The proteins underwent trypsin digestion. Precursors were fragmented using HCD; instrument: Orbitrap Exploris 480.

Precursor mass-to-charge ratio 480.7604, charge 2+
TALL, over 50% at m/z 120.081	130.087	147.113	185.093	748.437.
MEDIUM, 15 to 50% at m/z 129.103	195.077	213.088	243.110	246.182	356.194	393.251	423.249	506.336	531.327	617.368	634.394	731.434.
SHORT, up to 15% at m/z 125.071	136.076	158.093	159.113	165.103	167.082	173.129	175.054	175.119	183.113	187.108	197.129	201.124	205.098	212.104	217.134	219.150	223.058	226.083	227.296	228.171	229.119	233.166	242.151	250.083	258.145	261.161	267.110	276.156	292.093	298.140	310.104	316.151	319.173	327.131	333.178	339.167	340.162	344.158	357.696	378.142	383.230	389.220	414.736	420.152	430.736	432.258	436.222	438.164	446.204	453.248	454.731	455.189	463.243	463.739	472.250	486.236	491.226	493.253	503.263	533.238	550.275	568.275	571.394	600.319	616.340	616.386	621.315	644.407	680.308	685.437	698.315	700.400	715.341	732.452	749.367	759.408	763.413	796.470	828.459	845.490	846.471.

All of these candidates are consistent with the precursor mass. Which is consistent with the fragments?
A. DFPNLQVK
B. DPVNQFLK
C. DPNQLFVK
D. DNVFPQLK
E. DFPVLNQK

Answer: C

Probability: 0.99
Identified fragments: immonium F at 120.081, y1-H2O at 129.103, y1-NH3 at 130.087, y1 at 147.113, a2 at 185.093, b2-H2O at 195.077, int PN at 212.104, b2 at 213.088, y2-H2O at 228.171, int LF-CO at 233.166, int QL at 242.151, int NQ at 243.110, y2 at 246.182, int LF at 261.161, b3-NH3 at 310.104, b3 at 327.131, int PNQ at 340.162, int NQL at 356.194, int QLF at 389.220, y3 at 393.251, y7-NH3++ at 414.736, y7++ at 423.249, b4-NH3 at 438.164, int PNQL at 453.248, b4 at 455.189, precursor-NH3++ at 472.250, int NQLF at 503.263, y4 at 506.336, b5 at 568.275, int PNQLF at 600.319, y5-NH3 at 617.368, y5 at 634.394, b6-NH3 at 698.315, b6 at 715.341, y6 at 748.437, y7-NH3 at 828.459, y7 at 845.490